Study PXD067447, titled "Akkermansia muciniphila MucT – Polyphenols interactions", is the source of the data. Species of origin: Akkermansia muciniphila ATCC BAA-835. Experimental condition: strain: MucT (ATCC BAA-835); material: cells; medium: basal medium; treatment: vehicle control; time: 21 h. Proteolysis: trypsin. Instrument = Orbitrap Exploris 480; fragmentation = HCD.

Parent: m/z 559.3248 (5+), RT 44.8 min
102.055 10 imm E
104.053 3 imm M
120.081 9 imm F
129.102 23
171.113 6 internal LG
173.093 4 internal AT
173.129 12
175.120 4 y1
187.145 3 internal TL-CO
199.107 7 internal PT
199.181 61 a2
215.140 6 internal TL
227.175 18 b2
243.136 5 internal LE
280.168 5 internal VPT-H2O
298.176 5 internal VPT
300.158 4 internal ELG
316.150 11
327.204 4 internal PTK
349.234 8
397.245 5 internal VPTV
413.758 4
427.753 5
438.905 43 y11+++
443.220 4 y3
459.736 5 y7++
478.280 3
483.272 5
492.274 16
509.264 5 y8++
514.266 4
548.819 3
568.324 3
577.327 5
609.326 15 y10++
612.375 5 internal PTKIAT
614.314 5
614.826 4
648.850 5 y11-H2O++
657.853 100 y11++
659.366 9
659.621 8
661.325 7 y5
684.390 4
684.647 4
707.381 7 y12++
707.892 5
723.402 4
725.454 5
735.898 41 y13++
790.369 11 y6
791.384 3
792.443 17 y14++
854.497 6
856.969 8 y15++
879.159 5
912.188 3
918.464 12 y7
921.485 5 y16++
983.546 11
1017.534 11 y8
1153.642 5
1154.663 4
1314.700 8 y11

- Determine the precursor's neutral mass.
  It is 2791.588 Da, since (m/z − 1.00728) × 5 gives that value.

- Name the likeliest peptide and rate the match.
  LIPTKIATLEELGVPTVVKEFAHMR - strong

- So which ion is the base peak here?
  The ion observed at m/z 657.853 is y11++. It represents the last 11 residues (PTVVKEFAHMR), charge 2+.